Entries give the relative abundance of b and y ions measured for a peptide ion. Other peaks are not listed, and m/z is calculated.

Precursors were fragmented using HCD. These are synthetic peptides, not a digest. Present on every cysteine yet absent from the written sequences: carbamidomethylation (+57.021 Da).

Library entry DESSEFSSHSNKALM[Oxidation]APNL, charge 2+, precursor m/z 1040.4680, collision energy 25
m/z=246.145, rel_int=56, ann=y(2)+; m/z=332.109, rel_int=22, ann=b(3)+; m/z=343.198, rel_int=999, ann=y(3)+; m/z=414.235, rel_int=355, ann=y(4)+; m/z=548.183, rel_int=53, ann=b(5)+;
m/z=561.270, rel_int=140, ann=y(5)+; m/z=606.314, rel_int=18, ann=y(11)++; m/z=674.354, rel_int=61, ann=y(6)+; m/z=695.252, rel_int=30, ann=b(6)+; m/z=745.391, rel_int=46, ann=y(7)+;
m/z=760.337, rel_int=25, ann=b(14)++; m/z=766.880, rel_int=91, ann=y(14)++; m/z=782.284, rel_int=37, ann=b(7)+; m/z=831.401, rel_int=33, ann=y(15)++; m/z=833.854, rel_int=128, ann=b(15)++;
m/z=869.373, rel_int=418, ann=b(16)++; m/z=874.917, rel_int=41, ann=y(16)++; m/z=917.899, rel_int=123, ann=b(17)++; m/z=918.433, rel_int=209, ann=y(17)++; m/z=974.921, rel_int=272, ann=b(18)++;
m/z=987.529, rel_int=58, ann=y(9)+; m/z=1006.375, rel_int=77, ann=b(9)+; m/z=1074.561, rel_int=114, ann=y(10)+; m/z=1093.407, rel_int=33, ann=b(10)+; m/z=1207.450, rel_int=45, ann=b(11)+;
m/z=1211.620, rel_int=63, ann=y(11)+; m/z=1298.652, rel_int=28, ann=y(12)+; m/z=1335.545, rel_int=51, ann=b(12)+; m/z=1385.684, rel_int=34, ann=y(13)+; m/z=1406.582, rel_int=29, ann=b(13)+;
m/z=1519.666, rel_int=53, ann=b(14)+

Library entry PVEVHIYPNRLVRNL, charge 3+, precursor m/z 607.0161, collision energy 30
m/z=132.102, rel_int=22, ann=y(1)+; m/z=197.128, rel_int=300, ann=b(2)+; m/z=246.145, rel_int=8, ann=y(2)+; m/z=281.653, rel_int=10, ann=b(5)++; m/z=326.171, rel_int=360, ann=b(3)+;
m/z=338.195, rel_int=10, ann=b(6)++; m/z=402.246, rel_int=7, ann=y(3)+; m/z=419.727, rel_int=16, ann=b(7)++; m/z=425.239, rel_int=138, ann=b(4)+; m/z=491.301, rel_int=85, ann=y(8)++;
m/z=501.314, rel_int=9, ann=y(4)+; m/z=562.298, rel_int=84, ann=b(5)+; m/z=572.833, rel_int=285, ann=y(9)++; m/z=614.398, rel_int=16, ann=y(5)+; m/z=629.375, rel_int=381, ann=y(10)++;
m/z=675.382, rel_int=41, ann=b(6)+; m/z=697.904, rel_int=799, ann=y(11)++; m/z=747.439, rel_int=428, ann=y(12)++; m/z=787.452, rel_int=10, ann=b(13)++; m/z=811.960, rel_int=999, ann=y(13)++;
m/z=838.446, rel_int=15, ann=b(7)+; m/z=844.473, rel_int=10, ann=b(14)++; m/z=861.494, rel_int=314, ann=y(14)++

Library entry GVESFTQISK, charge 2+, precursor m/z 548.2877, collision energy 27
m/z=147.113, rel_int=112, ann=y(1)+; m/z=157.097, rel_int=771, ann=b(2)+; m/z=234.145, rel_int=311, ann=y(2)+; m/z=286.140, rel_int=133, ann=b(3)+; m/z=288.671, rel_int=8, ann=y(5)++;
m/z=347.229, rel_int=205, ann=y(3)+; m/z=362.205, rel_int=62, ann=y(6)++; m/z=373.172, rel_int=62, ann=b(4)+; m/z=405.721, rel_int=10, ann=y(7)++; m/z=470.243, rel_int=48, ann=y(8)++;
m/z=475.287, rel_int=171, ann=y(4)+; m/z=519.777, rel_int=14, ann=y(9)++; m/z=520.240, rel_int=12, ann=b(5)+; m/z=576.335, rel_int=430, ann=y(5)+; m/z=621.288, rel_int=9, ann=b(6)+;
m/z=723.404, rel_int=358, ann=y(6)+; m/z=749.346, rel_int=11, ann=b(7)+; m/z=810.436, rel_int=860, ann=y(7)+; m/z=862.430, rel_int=16, ann=b(8)+; m/z=939.478, rel_int=999, ann=y(8)+